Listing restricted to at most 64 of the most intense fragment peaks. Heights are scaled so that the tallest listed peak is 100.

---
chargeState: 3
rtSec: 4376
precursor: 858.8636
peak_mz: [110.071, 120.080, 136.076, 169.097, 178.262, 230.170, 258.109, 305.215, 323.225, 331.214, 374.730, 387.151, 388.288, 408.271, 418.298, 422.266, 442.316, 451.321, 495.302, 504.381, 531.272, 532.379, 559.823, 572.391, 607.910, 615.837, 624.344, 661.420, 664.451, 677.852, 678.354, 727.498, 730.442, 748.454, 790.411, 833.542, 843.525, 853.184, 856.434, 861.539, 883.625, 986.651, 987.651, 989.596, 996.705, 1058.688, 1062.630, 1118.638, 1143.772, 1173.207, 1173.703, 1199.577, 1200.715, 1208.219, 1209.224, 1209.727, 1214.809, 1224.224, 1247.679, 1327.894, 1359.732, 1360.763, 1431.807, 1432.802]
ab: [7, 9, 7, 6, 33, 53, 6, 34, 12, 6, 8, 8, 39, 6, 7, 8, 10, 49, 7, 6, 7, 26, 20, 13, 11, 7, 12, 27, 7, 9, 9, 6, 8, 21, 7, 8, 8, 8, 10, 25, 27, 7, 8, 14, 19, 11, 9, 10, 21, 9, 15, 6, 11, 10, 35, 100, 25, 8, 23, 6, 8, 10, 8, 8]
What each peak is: 451.321 -> y1 +K(tmtpro) | 883.625 -> y2 +K(tmtpro) | 442.316 -> y2++ | 996.705 -> y3 +L | 1143.772 -> y4 +F | 572.391 -> y4++ | 1214.809 -> y5 +A | 607.910 -> y5++ | 1327.894 -> y6 +I | 664.451 -> y6++ | 532.379 -> b2 +(tmtpro)-KV | 661.420 -> b3 +E | 331.214 -> b3++ | 748.454 -> b4 +S | 374.730 -> b4++ | 861.539 -> b5 +L | 989.596 -> b6 +Q | 495.302 -> b6++ | 1118.638 -> b7 +E | 559.823 -> b7++ | 1247.679 -> b8 +E | 624.344 -> b8++ | 1360.763 -> b9 +I | 1431.807 -> b10 +A | 1062.630 -> b13++ +FLK(tmtpro) | 730.442 -> b4-H2O | 843.525 -> b5-H2O | 422.266 -> b5-H2O++ | 615.837 -> b8-NH3++ | 504.381 -> a2 | 833.542 -> a5 | 853.184 -> prec-NH3+++ | 258.109 -> internal-QE | 387.151 -> internal-QEE | 120.080 -> F immonium | 305.215 -> tag ion | 1432.802 -> b10 isotope
Putative peptide: (tmtpro)-KVESLQEEIAFLK(tmtpro)K(tmtpro), tentative; or K(tmtpro)VESLQEEIAFLK(tmtpro)K(tmtpro), tentative
Positional isomers that this scan does not fully resolve.
Species: Mus musculus

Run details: Sample origin: Mus musculus. Sample conditions: material: heart. For digestion, trypsin was used. The peptide ions were fragmented by HCD; the mass spectrometer was Orbitrap Fusion Lumos.